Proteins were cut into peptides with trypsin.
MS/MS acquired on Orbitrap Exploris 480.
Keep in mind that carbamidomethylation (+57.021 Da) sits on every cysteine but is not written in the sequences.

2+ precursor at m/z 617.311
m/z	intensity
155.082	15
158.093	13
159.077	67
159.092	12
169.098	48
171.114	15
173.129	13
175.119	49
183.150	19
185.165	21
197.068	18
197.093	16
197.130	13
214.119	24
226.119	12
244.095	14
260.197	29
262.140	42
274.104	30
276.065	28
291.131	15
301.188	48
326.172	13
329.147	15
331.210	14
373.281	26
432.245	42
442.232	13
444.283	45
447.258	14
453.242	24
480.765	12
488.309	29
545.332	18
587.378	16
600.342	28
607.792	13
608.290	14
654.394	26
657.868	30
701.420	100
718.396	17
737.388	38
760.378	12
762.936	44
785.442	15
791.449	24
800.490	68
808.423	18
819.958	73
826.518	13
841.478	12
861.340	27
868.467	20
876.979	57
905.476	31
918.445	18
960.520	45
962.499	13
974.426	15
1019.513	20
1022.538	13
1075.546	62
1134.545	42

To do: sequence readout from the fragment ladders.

Taking the precursor at m/z 617.311 with its charge of 2+, we get a neutral mass of 1232.607 Da.

y series, read from the C-terminus, starting from water plus a proton (19.018):
y2 260.197: +241.179 = perhaps K + L/I (order unknown)
y3 373.281: +113.084 = L/I
y4 488.309: +115.028 = D
y5 587.378: +99.069 = V
y6 701.420: +114.042 = N
y7 800.490: +99.070 = V
y8 960.520: +160.030 = C(+57.02)
y9 1075.546: +115.026 = D
Gap from the last y ion to MH+: 158.07 = perhaps A + S, or G + T (order unknown)

Take a proton (1.007) as the start and read the b series from the N-terminus:
b2 159.077: +158.070 = perhaps A + S, or G + T (order unknown)
b3 274.104: +115.027 = D
b ion 861.340: +587.236 = an unassigned stretch
b ion 974.426: +113.086 = L/I
The last b ion falls 241.18 short of MH+ minus water, which corresponds to perhaps K + L/I (order unknown)

Sequence with mass gaps: <gap 158.070>DCVNVDL<gap 241.179>. Any L could be I.

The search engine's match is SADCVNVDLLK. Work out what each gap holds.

Gap 158.070 -> SA (158.069)
Gap 241.179 -> LK (241.179)
The peptide's calculated mass is 1232.607 Da.

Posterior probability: 99%
Assigned peaks: 159.077 [b2] | 260.197 [y2] | 274.104 [b3] | 329.147 [internal NVD] | 373.281 [y3] | 442.232 [internal NVDL] | 480.765 [y8^2] | 488.309 [y4] | 587.378 [y5] | 701.420 [y6] | 800.490 [y7] | 861.340 [b8] | 960.520 [y8] | 974.426 [b9] | 1075.546 [y9]